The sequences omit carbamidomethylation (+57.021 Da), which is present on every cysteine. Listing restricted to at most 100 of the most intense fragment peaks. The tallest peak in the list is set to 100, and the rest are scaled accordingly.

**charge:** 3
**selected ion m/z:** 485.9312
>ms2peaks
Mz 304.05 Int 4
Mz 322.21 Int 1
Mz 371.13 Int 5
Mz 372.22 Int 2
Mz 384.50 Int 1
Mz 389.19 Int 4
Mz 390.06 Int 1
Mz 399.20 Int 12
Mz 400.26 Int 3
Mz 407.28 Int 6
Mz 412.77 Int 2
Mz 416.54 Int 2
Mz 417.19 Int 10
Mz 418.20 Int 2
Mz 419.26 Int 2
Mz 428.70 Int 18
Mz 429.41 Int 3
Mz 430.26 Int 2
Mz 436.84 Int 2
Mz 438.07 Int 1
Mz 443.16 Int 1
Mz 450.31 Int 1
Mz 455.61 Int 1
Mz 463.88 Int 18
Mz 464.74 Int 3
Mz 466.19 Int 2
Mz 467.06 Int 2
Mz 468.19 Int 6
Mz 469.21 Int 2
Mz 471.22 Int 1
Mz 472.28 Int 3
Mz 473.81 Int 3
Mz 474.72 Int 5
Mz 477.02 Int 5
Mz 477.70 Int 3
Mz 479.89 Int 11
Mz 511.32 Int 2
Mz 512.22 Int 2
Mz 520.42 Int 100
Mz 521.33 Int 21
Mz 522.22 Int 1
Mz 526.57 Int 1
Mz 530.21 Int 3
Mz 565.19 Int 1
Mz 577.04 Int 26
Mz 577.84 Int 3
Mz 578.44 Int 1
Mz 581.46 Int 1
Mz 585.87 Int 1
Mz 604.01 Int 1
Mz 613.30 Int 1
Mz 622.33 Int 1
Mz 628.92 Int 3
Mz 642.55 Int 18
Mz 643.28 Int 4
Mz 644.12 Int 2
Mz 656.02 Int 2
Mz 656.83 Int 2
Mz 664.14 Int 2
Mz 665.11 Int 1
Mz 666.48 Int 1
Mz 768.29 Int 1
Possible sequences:
- GDMIILPAGIYHR	90%
Mass error: +0.9 ppm
Share of listed intensity explained: 67%
Cleavages seen: 5 of 12
Taxon: Ceratopteris richardii
Stretches of unproven order: G1-D2, P7-R13
Peak annotations: 304.05 [b_3]; 399.20 [b_4-H2O]; 400.26 [b_4-H2O 13C]; 407.28 [y_7^2+]; 417.19 [b_4]; 418.20 [b_4 13C]; 428.70 [y_11^3+]; 463.88 [y_8^2+]; 479.89 [parent-H2O^3+]; 520.42 [y_9^2+]; 530.21 [b_5]; 577.04 [y_10^2+]; 642.55 [y_11^2+]; 643.28 [b_6]; 644.12 [b_6 13C]

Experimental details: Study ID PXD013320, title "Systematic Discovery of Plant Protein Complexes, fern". The sample comes from Ceratopteris richardii. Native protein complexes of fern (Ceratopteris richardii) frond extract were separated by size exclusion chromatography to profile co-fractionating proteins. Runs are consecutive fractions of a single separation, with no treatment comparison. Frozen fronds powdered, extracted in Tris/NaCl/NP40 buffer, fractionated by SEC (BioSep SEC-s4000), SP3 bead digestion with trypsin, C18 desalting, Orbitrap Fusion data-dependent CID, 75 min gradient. Protein digestion was performed with trypsin. The measurements were made on Orbitrap Fusion. MS2 resolution: low (0.5 m/z tolerance).